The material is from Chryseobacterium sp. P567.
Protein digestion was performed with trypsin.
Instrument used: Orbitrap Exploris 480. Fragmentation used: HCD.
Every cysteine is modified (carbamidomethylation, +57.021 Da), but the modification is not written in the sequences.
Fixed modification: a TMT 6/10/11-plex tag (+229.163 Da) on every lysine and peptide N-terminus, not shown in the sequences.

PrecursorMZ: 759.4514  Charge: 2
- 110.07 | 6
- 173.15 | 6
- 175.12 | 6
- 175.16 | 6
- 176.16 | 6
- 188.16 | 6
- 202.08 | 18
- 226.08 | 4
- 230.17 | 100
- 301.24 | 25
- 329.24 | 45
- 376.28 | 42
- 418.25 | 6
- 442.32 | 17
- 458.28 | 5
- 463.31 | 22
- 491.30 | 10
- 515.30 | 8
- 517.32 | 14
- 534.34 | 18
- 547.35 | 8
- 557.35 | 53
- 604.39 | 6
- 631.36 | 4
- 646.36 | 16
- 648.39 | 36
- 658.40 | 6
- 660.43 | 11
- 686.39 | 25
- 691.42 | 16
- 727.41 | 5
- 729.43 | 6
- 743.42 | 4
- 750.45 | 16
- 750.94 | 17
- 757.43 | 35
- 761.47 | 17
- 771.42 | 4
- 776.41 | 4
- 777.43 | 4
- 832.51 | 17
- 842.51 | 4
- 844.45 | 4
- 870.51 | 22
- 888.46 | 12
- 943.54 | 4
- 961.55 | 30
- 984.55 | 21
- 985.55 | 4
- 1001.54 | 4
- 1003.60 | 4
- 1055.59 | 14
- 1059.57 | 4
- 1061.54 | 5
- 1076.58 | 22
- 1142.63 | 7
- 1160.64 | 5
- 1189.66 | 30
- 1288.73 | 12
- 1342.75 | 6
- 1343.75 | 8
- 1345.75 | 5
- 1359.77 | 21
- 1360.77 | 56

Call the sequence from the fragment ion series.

Given a precursor m/z of 759.4514 and a charge of 2+, the neutral mass equals 1516.888 Da.

y series (read from the C-terminus; start 19.018, water plus a proton):
y1 376.28: +357.26 = K(+229.16)
y2 463.31: +87.03 = S
y3 534.34: +71.03 = A
y4 648.39: +114.05 = N
y5 761.47: +113.08 = L/I
y6 832.51: +71.04 = A
y7 961.55: +129.04 = E
y8 1076.58: +115.03 = D
y9 1189.66: +113.08 = L/I
From: last y ion; to: whole peptide (MH+); difference: 328.24 = V with the terminal +229.16

b series, reading in from the N-terminus, initial value a proton (1.007):
b1 329.24: +328.23 = V with the terminal +229.16
b2 442.32: +113.08 = L/I
b3 557.35: +115.03 = D
b4 686.39: +129.04 = E
b5 757.43: +71.04 = A
b6 870.51: +113.08 = L/I
b7 984.55: +114.04 = N
b8 1055.59: +71.04 = A
b9 1142.63: +87.04 = S
What is left from the last b ion to MH+ less water: 357.25 = K(+229.16)

Match: VLDEAINASK, calculated mass 1516.887 Da. The ladders do not distinguish L from I.

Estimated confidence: near certain, 99%
Peaks accounted for: whole tag = 230.17, b3 = 557.35, b1 = 329.24, y1 = 376.28, y4 = 648.39, b5 = 757.43, y7 = 961.55, y9 = 1189.66, a1 = 301.24, b4 = 686.39, y8 = 1076.58, y2 = 463.31, b6 = 870.51, b7 = 984.55, y3 = 534.34, parent-NH3(2+) = 750.94, b2 = 442.32, y6 = 832.51, y5 = 761.47, parent-H2O(2+) = 750.45, b8 = 1055.59, y3-NH3 = 517.32, b9 = 1142.63, a4 = 658.40, a5 = 729.43, a6 = 842.51, y4-NH3 = 631.36, y7-H2O = 943.54